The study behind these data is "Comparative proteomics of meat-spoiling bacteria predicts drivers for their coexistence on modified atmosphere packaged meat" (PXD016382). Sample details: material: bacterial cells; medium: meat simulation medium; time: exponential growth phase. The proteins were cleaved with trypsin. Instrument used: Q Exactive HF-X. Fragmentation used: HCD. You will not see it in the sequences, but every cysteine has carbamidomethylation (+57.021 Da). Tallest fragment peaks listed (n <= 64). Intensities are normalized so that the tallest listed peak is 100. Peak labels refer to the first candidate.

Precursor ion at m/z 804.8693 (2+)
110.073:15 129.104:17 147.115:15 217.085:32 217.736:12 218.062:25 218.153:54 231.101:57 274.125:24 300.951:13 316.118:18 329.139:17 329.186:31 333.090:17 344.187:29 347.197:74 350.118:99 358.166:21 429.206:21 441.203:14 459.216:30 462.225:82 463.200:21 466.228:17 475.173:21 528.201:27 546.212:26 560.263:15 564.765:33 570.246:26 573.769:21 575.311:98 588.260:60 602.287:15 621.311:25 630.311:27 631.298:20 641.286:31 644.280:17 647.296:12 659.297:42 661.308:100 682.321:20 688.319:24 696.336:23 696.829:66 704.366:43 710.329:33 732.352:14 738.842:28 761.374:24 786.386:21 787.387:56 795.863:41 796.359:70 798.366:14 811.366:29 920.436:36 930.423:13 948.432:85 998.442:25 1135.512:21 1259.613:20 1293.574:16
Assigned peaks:
H immonium 110.073
b2+ 217.085
int(CG) 218.062
int(LC) 274.125
y3-NH3+ 333.090
y3+ 350.118
y4+ 463.200
b11-H2O++ 564.765
b11++ 573.769
b12-H2O++ 621.311
b12++ 630.311
y6-NH3+ 644.280
y12++ 647.296
y6+ 661.308
b7+ 682.321
y13-NH3++ 688.319
y13++ 696.829
b13++ 710.329
b14++ 738.842
p-H2O++ 795.863
p-NH3++ 796.359
y7+ 798.366
b8+ 811.366
a9+ 920.436
b9-H2O+ 930.423
b9+ 948.432
y9+ 998.442
y10+ 1135.512
b12+ 1259.613
y12+ 1293.574
Candidates: {"TDVGTHAEHPTLCGN": 0.99}
Molecular formula: C65H101N21O25S | Calculated mass: 1607.6998 Da | Explained intensity: 48% | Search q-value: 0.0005 | Taxon: Brochothrix thermosphacta | Peptide ends: one end was not made by the enzyme